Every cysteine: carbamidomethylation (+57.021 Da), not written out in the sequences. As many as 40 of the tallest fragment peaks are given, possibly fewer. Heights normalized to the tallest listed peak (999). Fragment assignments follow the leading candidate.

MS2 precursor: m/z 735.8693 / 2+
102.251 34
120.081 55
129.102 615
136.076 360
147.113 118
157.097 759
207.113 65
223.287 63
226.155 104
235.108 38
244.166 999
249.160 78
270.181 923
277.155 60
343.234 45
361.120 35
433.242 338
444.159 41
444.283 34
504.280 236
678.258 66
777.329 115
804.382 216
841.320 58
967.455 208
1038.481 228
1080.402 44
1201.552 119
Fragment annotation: 147.113 -> y1 +K, 244.166 -> y2 +P, 343.234 -> y3 +V, 444.283 -> y4 +T, 967.455 -> y8, 1038.481 -> y9 +A, 1201.552 -> y10 +Y, 157.097 -> b1 +(carb)-L, 270.181 -> b2 +L, 433.242 -> b3 +Y, 504.280 -> b4 +A, 226.155 -> y2-H2O, 129.102 -> a1, 207.113 -> internal-YA-CO, 235.108 -> internal-YA, 249.160 -> internal-LY-CO, 277.155 -> internal-LY, 361.120 -> internal-CEA, 136.076 -> imm. Y
Possible sequences:
  (carb)-LLYAYCEATVPK (0.90)
Modifications: carbamylation on the N-terminus
Chemical formula: C67H103N15O20S
Calculated monoisotopic mass: 1469.7225 Da
Precursor error: +1.1 ppm
Matched intensity: 89%
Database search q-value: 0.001
From protein: Acetyl-CoA/ propionyl-CoA carboxylase, carboxyltransferase subunit (accB, A0A060HG54)
Organism: Nitrososphaera viennensis

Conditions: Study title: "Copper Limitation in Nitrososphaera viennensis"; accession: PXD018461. This sample is of Nitrososphaera viennensis EN76 origin. Recorded for this sample: strain: EN76; material: cells; treatment: copper limitation (TETA chelator); time: 13 days; extract: TRIzol protein extract. Digested with trypsin. Run on Q Exactive Plus. Charge deconvolution was applied to those fragments whose charge was readable.